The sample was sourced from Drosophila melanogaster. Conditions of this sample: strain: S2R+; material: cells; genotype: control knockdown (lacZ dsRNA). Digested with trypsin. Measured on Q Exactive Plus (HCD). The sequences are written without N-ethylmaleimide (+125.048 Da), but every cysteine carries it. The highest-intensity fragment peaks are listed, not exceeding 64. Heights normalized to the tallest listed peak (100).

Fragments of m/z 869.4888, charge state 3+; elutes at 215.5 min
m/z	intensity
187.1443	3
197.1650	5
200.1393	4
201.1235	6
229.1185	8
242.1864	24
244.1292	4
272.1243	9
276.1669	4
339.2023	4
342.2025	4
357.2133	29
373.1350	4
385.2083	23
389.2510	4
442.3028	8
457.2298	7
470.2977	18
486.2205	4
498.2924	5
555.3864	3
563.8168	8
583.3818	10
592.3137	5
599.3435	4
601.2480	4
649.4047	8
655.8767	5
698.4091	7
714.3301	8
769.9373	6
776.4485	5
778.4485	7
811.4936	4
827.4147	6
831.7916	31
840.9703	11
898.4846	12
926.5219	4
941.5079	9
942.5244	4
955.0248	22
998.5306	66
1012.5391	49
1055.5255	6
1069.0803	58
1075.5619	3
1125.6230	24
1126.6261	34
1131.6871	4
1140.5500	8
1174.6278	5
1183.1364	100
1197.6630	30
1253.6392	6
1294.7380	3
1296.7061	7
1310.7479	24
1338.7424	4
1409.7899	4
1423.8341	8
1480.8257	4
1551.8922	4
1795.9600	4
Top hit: IKDIIDLDEQILAKGYEFLLTR
Certainty: almost certain, 99%
Next best: -
Formula: C120H196N28O36; Error: +3.0 ppm; Bond coverage: 19 of 21; Measured neutral mass: 2605.445 Da; Stretches of unproven order: F18-L19, T21-R22
Ions assigned: y2+ = 276.1669; y3+ = 389.2510; y5+ = 649.4047; y6+ = 778.4485; y7+ = 941.5079; y8+ = 998.5306; y9+ = 1126.6261; y9++ = 563.8168; y10+ = 1197.6630; y11+ = 1310.7479; y11++ = 655.8767; y12+ = 1423.8341; y13+ = 1551.8922; y13++ = 776.4485; y14++ = 840.9703; y15+ = 1795.9600; y15++ = 898.4846; y16++ = 955.0248; y17++ = 1012.5391; y18++ = 1069.0803; y19++ = 1125.6230; y20++ = 1183.1364; y21+++ = 831.7916; b2+ = 242.1864; b3+ = 357.2133; b4+ = 470.2977; b5+ = 583.3818; b6+ = 698.4091; b7+ = 811.4936; b8+ = 926.5219; b10++ = 592.3137; b11+ = 1296.7061; b12+ = 1409.7899; b13+ = 1480.8257; y20-NH3++ = 1174.6278; b3-H2O+ = 339.2023; a4+ = 442.3028; a5+ = 555.3864; int(AK) = 200.1393; int(DI-CO) = 201.1235; int(DI) = 229.1185; int(KD) = 244.1292; int(DII) = 342.2025; int(DEQ) = 373.1350; int(DIID) = 457.2298; int(LDEQ) = 486.2205